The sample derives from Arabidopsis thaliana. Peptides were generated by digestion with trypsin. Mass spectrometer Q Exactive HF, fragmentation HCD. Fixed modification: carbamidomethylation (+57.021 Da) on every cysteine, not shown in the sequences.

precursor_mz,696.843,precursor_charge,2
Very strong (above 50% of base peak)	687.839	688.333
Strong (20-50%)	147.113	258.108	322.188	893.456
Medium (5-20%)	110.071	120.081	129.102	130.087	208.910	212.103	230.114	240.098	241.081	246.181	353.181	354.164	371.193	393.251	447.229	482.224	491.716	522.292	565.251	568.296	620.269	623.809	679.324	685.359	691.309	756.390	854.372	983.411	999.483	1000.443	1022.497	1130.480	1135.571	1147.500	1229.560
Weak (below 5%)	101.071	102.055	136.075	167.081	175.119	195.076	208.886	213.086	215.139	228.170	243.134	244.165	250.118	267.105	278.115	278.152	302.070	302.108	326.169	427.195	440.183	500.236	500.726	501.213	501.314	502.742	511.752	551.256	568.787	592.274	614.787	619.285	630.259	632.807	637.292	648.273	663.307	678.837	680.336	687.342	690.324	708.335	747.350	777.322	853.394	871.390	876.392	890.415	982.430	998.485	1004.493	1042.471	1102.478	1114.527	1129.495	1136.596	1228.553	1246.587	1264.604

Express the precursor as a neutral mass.
Applying (m/z − 1.00728) × 2 yields 1391.671 Da.

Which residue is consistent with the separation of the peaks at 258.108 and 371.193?
The observed gap, 113.085, agrees with the residue mass of leucine or isoleucine (L/I), 113.084.

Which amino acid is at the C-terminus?
K = lysine.

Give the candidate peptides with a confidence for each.
- QEIEHAYEFVK: 99%

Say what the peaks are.
a1	101.071
imm. E	102.055
imm. H	110.071
imm. F	120.081
y1-H2O	129.102
y1-NH3	130.087
imm. Y	136.075
y1	147.113
internal EI-CO	215.139
y2-H2O	228.170
a2	230.114
b2-H2O	240.098
b2-NH3	241.081
internal EI	243.134
y2	246.181
b2	258.108
b3-H2O	353.181
b3-NH3	354.164
b3	371.193
y3	393.251
b7-H2O 2+	427.195
internal YEF	440.183
y7 2+	447.229
b4-H2O	482.224
b8-H2O 2+	491.716
b4	500.236
b8 2+	500.726
internal EHAY	501.213
y8-H2O 2+	502.742
y8 2+	511.752
y4	522.292
b9-H2O 2+	565.251
y9 2+	568.296
b10-H2O 2+	614.787
b5-H2O	619.285
b5-NH3	620.269
y10-H2O 2+	623.809
y10 2+	632.807
b5	637.292
a6	680.336
y5	685.359
precursor-H2O 2+	687.839
precursor-NH3 2+	688.333
b6-H2O	690.324
b6-NH3	691.309
b6	708.335
y6	756.390
b7-H2O	853.394
b7-NH3	854.372
b7	871.390
y7	893.456
b8-H2O	982.430
b8-NH3	983.411
b8	1000.443
y8-H2O	1004.493
y8	1022.497
b9-H2O	1129.495
b9-NH3	1130.480
y9	1135.571
b9	1147.500
b10-H2O	1228.553
b10-NH3	1229.560
b10	1246.587
y10	1264.604

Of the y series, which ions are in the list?
y1, y2, y3, y4, y5, y6, y7, y8, y9 and y10.

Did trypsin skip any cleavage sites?
No, none.